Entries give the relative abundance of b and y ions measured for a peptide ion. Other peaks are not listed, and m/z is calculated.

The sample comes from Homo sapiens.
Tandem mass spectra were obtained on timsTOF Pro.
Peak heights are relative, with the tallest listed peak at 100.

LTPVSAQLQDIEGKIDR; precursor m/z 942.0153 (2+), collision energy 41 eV
569.329|100 "b6"
588.346|85 "y5"
697.388|85 "b7"
1166.642|58 "b11"
1186.643|90 "y10"
1295.684|81 "b12"
1314.701|92 "y11"

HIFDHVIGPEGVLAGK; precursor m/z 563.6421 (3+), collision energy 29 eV
204.134|49 "y2"
325.656|81 "b5 2+"
375.190|58 "b6 2+"
388.255|49 "y4"
398.219|52 "b3"
513.246|36 "b4"
544.345|100 "y6"
601.801|67 "b11 2+"
650.305|41 "b5"
651.336|46 "b12 2+"
673.388|50 "y7"
749.373|36 "b6"
770.441|54 "y8"
827.462|63 "y9"
862.457|37 "b7"
919.478|19 "b8"
940.546|49 "y10"

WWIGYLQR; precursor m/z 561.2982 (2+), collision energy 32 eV
373.166|52 "b2"
416.262|84 "y3"
486.250|46 "b3"
579.325|49 "y4"
636.346|70 "y5"
749.430|100 "y6"
935.510|27 "y7"

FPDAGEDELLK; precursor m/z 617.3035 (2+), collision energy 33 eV
245.128|36 "b2"
260.197|71 "y2"
360.155|30 "b3"
431.193|27 "b4"
488.214|27 "b5"
502.324|31 "y4"
617.350|15 "y5"
732.284|34 "b7"
746.393|57 "y6"
803.415|51 "y7"
861.326|33 "b8"
874.452|31 "y8"
974.410|24 "b9"
989.479|100 "y9"
1086.531|23 "y10"

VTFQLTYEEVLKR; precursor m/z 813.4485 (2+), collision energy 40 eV
476.250|65 "b4"
515.366|71 "y4"
589.334|35 "b5"
773.452|100 "y6"
853.445|36 "b7"
936.515|52 "y7"
1037.563|81 "y8"
1150.647|33 "y9"
1210.599|19 "b10"
1278.705|19 "y10"
1425.774|28 "y11"

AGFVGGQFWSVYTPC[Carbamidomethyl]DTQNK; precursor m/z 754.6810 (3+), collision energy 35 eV
276.134|24 "b3"
383.163|66 "y6 2+"
389.214|21 "y3"
431.690|61 "y7 2+"
605.289|41 "y5"
617.304|45 "b7"
764.373|32 "b8"
765.320|73 "y6"
862.372|100 "y7"
950.452|36 "b9"
963.420|55 "y8"
1037.484|26 "b10"
1067.489|30 "y18 2+"
1126.483|27 "y9"

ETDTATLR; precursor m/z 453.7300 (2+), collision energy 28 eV
288.203|100 "y2"
389.251|73 "y3"
460.288|46 "y4"
561.336|34 "y5"
676.362|13 "y6"
777.410|60 "y7"

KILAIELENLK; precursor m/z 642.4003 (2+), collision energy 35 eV
374.240|42 "y3"
426.307|65 "b4"
503.282|52 "y4"
539.392|31 "b5"
616.366|42 "y5"
668.434|51 "b6"
745.409|38 "y6"
781.518|32 "b7"
858.493|39 "y7"
910.561|42 "b8"
929.530|100 "y8"
1024.604|45 "b9"
1042.614|66 "y9"
1155.698|21 "y10"

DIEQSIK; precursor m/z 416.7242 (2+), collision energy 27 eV
347.229|100 "y3"
358.161|59 "b3"
475.287|49 "y4"
486.219|35 "b4"
604.330|99 "y5"
717.414|56 "y6"

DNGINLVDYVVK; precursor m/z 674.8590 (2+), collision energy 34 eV
246.181|100 "y2"
287.099|74 "b3"
508.313|75 "y4"
623.340|95 "y5"
627.310|27 "b6"
722.408|71 "y6"
835.492|81 "y7"
949.535|99 "y8"
1062.619|45 "y9"
1119.641|49 "y10"

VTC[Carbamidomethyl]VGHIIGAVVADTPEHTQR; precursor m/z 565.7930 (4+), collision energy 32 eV
303.178|54 "y2"
384.193|53 "y6 2+"
404.225|28 "y3"
434.717|49 "y7 2+"
504.768|24 "b10 2+"
527.749|100 "y9 2+"
541.284|20 "y4"
577.283|31 "y10 2+"
654.303|32 "b6"
670.327|16 "y5"
747.393|45 "b15 2+"
767.379|36 "y6"
767.387|32 "b7"
868.427|48 "y7"
872.460|32 "y16 2+"
880.471|41 "b8"
983.454|11 "y8"
1008.530|18 "b10"
1054.491|41 "y9"
1153.560|40 "y10"
1252.628|5 "y11"
1323.665|33 "y12"

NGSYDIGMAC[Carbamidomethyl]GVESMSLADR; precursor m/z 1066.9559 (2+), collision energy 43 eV
422.167|90 "b4"
537.194|63 "b5"
650.278|91 "b6"
692.340|68 "y6"
779.372|83 "y7"
838.340|100 "b8"
908.414|20 "y8"
909.377|53 "b9"
1069.408|44 "b10"
1224.535|58 "y11"
1483.634|60 "y14"
1596.718|94 "y15"